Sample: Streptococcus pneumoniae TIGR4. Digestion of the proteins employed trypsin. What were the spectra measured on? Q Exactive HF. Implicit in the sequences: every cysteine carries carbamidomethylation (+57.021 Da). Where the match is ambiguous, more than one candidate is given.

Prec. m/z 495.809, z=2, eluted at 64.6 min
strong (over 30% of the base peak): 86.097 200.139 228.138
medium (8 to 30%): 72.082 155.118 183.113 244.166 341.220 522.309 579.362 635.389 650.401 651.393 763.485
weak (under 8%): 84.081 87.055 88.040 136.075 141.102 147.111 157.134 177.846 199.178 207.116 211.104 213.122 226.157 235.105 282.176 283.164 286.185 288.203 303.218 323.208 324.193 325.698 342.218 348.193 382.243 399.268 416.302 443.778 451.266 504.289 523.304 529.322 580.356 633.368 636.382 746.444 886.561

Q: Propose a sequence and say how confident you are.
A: NLLAYLRK (confidence 99%)

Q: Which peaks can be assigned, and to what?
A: 147.111: y1, 303.218: y2, 416.302: y3, 579.362: y4, 650.401: y5, 325.698: y5²⁺, 763.485: y6, 382.243: y6²⁺, 228.138: b2, 341.220: b3, 286.185: y2-NH3, 399.268: y3-NH3, 633.368: y5-NH3, 746.444: y6-NH3, 211.104: b2-NH3, 323.208: b3-H2O, 324.193: b3-NH3, 87.055: a1, 200.139: a2, 348.193: internal LAY, 84.081: K-NH3 immonium, 86.097: L/I immonium, 136.075: Y immonium

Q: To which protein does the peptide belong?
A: Small ribosomal subunit protein uS15 (rpsO, Q97PI9), residues 65 to 72.

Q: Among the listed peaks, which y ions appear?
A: y1, y2, y3, y4, y5 and y6.

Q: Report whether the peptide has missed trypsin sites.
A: The count is 1, after R7.

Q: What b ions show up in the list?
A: b2 and b3.